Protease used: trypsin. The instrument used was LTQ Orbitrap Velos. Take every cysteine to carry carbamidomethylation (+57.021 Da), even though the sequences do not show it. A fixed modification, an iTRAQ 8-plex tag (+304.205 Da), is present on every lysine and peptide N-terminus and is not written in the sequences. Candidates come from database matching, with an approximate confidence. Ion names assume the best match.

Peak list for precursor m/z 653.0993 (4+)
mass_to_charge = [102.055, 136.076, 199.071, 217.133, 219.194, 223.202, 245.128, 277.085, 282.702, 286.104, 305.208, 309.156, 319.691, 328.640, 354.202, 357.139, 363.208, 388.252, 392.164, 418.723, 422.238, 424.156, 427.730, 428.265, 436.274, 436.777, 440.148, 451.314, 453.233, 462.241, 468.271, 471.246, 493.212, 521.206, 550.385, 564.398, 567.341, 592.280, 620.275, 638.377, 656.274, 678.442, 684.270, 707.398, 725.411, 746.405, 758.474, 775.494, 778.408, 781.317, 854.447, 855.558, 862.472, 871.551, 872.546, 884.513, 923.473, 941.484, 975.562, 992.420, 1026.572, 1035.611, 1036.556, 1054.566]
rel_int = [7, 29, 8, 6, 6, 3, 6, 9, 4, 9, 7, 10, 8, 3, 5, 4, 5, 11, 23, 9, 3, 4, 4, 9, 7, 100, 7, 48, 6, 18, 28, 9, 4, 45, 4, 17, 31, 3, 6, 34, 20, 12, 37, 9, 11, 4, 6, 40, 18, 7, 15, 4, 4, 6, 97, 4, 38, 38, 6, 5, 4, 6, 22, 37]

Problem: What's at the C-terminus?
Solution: Lysine (K)

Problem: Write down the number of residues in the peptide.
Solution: 17 residues.

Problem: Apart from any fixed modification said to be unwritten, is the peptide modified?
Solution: Yes, it carries oxidation on M10.

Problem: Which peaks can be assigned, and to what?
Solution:
| m/z | ion |
|---|---|
| 102.055 | imm. E |
| 136.076 | imm. Y |
| 217.133 | internal-PF-CO |
| 245.128 | internal-PF |
| 277.085 | internal-M[Oxidation]E |
| 282.702 | y2++ |
| 309.156 | internal-PPN |
| 388.252 | y4++ |
| 392.164 | internal-PFM[Oxidation] |
| 422.238 | internal-PPNL |
| 428.265 | y5-NH3++ |
| 436.777 | y5++ |
| 440.148 | internal-M[Oxidation]EY |
| 451.314 | y1 |
| 468.271 | b1 |
| 521.206 | internal-PFM[Oxidation]E |
| 564.398 | y2 |
| 567.341 | b2 |
| 638.377 | b3 |
| 678.442 | y3 |
| 684.270 | internal-PFM[Oxidation]EY |
| 707.398 | b4-H2O |
| 725.411 | b4 |
| 746.405 | y10-CH4SO++ |
| 758.474 | y4-NH3 |
| 775.494 | y4 |
| 778.408 | y10++ |
| 781.317 | internal-PFM[Oxidation]EYP |
| 854.447 | b5 |
| 872.546 | y5 |
| 923.473 | b6-H2O |
| 941.484 | b6 |
| 1026.572 | a7 |
| 1035.611 | y6 |
| 1036.556 | b7-H2O |
| 1054.566 | b7 |

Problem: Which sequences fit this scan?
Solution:
1) YVASESLPFM[Oxidation]EYPPNLK, 99%

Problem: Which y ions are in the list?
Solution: y1, y2, y3, y4, y5, y6 and y10.

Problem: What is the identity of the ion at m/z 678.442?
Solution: The m/z 678.442 peak is y3, meaning the last 3 residues (NLK), charge 1+.

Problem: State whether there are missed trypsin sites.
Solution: It has none.

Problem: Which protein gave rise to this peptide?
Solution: Protein fucoxanthin chlorophyll a/c protein (Lhcr4, B7FQE1), residues 42 to 58.